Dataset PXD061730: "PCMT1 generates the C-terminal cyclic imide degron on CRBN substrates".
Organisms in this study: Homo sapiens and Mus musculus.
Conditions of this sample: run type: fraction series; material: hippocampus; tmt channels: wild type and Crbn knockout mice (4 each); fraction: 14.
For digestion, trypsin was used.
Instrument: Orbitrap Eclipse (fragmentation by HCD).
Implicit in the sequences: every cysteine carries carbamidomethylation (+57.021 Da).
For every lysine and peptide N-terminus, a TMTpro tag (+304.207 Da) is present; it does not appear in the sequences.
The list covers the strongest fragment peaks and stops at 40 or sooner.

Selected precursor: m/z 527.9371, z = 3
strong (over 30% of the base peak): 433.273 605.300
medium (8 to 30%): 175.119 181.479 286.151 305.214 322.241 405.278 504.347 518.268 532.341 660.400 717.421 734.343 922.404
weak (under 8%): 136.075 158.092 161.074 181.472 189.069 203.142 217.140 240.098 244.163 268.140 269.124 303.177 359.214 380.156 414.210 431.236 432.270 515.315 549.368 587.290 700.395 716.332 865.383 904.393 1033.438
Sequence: QVQGMQ(deam)SSQQR [99%]
Chemical formula: C57[13C]7H109N19[15N]2O23S | Mass error: -0.4 ppm | Precursor neutral mass: 1580.789 Da | Residues whose order the peaks leave open: none
Fragment ions: 175.119 is y1, 303.177 is y2, 431.236 is y3, 518.268 is y4, 605.300 is y5, 734.343 is y6, 865.383 is y7, 922.404 is y8, 433.273 is b1, 532.341 is b2, 660.400 is b3, 717.421 is b4, 158.092 is y1-NH3, 286.151 is y2-NH3, 414.210 is y3-NH3, 587.290 is y5-H2O, 716.332 is y6-H2O, 904.393 is y8-H2O, 1033.438 is y9-NH3, 515.315 is b2-NH3, 700.395 is b4-NH3, 405.278 is a1, 504.347 is a2, 161.074 is int GM-CO, 189.069 is int GM, 305.214 is intact tag